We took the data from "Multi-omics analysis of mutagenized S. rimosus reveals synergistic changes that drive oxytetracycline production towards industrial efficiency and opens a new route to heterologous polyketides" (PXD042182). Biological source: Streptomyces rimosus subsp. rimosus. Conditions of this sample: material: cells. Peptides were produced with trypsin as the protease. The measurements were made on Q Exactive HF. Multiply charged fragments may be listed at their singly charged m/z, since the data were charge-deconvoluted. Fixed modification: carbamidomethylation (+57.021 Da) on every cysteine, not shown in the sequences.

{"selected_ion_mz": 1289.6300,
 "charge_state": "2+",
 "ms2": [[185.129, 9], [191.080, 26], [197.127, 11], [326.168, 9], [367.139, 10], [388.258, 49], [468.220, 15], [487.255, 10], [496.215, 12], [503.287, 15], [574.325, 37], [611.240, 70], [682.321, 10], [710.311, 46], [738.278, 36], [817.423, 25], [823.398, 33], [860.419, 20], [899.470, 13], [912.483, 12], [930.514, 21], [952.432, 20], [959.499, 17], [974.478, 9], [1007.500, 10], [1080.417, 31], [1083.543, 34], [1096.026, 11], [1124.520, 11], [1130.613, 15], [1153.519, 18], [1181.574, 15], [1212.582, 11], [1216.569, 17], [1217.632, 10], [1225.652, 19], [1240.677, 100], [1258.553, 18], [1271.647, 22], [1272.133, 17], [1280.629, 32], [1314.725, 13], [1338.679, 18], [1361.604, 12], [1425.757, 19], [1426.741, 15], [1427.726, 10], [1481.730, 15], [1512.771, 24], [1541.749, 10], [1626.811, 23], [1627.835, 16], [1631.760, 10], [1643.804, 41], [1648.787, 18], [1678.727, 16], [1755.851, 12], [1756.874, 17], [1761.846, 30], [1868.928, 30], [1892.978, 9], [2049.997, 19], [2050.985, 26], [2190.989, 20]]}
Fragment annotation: 388.26 y4 | 503.29 y5 | 574.33 y6 | 817.42 y8 | 930.51 y9 | 1130.61 y11 | 1217.63 y12 | 1425.76 y14 | 1512.77 y15 | 1626.81 y16 | 1755.85 y17 | 1868.93 y18 | 496.22 b5 | 611.24 b6 | 710.31 b7 | 823.40 b8 | 952.43 b9 | 1153.52 b11 | 1361.60 b13 | 1648.79 b16 | 1761.85 b17 | 2190.99 b21 | 1096.03 b21++ | 1124.52 b22++ | 1216.57 b24++ | 912.48 y9-H2O | 1271.65 y13-NH3 | 1631.76 b16-NH3 | 468.22 a5 | 1280.63 p-H2O++ | 185.13 internal LA
Proposed peptide: AESAHDVIENSHASTVLGWADGLAK
ID confidence: 0.99
Next best: n/a
Mods: none
Theoretical neutral mass: 2577.2459 Da
Precursor error: -0.2 ppm
Bonds covered: 16 of 24
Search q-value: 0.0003
Protein: 1-deoxy-D-xylulose-5-phosphate synthase (dxs2, A0ABY3YX40)
Location: 103-127
Stretches of unproven order: A1-H5, H12-A13, T15-V16, G18-W19, L23-A24